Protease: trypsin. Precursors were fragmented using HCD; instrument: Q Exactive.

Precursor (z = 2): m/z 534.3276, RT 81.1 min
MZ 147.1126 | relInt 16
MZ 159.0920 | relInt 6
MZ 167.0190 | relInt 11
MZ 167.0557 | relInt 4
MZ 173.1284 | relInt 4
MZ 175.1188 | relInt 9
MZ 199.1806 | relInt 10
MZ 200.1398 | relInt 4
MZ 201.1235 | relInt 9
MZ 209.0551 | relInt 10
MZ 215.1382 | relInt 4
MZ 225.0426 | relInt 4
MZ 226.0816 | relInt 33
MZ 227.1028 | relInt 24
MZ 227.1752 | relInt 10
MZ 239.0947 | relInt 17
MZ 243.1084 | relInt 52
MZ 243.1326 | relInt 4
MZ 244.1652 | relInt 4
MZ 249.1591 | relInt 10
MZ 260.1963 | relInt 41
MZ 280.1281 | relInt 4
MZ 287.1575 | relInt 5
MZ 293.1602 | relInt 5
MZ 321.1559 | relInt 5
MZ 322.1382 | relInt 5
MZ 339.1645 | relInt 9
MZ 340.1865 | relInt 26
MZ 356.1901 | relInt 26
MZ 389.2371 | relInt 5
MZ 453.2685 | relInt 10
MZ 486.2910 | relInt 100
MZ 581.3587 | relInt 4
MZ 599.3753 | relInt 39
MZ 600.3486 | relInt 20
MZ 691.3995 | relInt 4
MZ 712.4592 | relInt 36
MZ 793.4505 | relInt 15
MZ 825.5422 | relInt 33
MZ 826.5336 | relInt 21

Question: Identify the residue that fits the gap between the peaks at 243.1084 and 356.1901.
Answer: That is a gap of 113.0817, so it matches leucine or isoleucine (L/I) (residue mass 113.0841).

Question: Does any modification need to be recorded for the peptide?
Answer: None to report.

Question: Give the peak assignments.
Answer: 147.11 (y_1 +K); 260.20 (y_2 +L); 389.24 (y_3 +E); 486.29 (y_4 +P); 599.38 (y_5 +L); 712.46 (y_6 +L); 825.54 (y_7 +L); 243.11 (b_2 +NQ); 356.19 (b_3 +L); 581.36 (y_5-H2O); 226.08 (b_2-NH3); 339.16 (b_3-NH3); 199.18 (int LL-CO); 215.14 (int EL-CO); 227.10 (int PE); 227.18 (int LL); 243.13 (int EL); 340.19 (int LPE); 453.27 (int LLPE)

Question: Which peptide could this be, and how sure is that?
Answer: NQLLLPELK
Probability correct: 0.99
Alternatives: -

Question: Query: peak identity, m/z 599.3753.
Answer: Ion y_5 is the peak at m/z 599.3753: the last 5 residues (LPELK), charge 1+.

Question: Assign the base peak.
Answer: m/z 486.2910 represents y_4, namely the last 4 residues (PELK), charge 1+.

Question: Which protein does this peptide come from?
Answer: Chromodomain-helicase-DNA-binding protein 6 (Chd6, D3ZA12), residues 1190 to 1198.

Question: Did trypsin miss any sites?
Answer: Count: 0.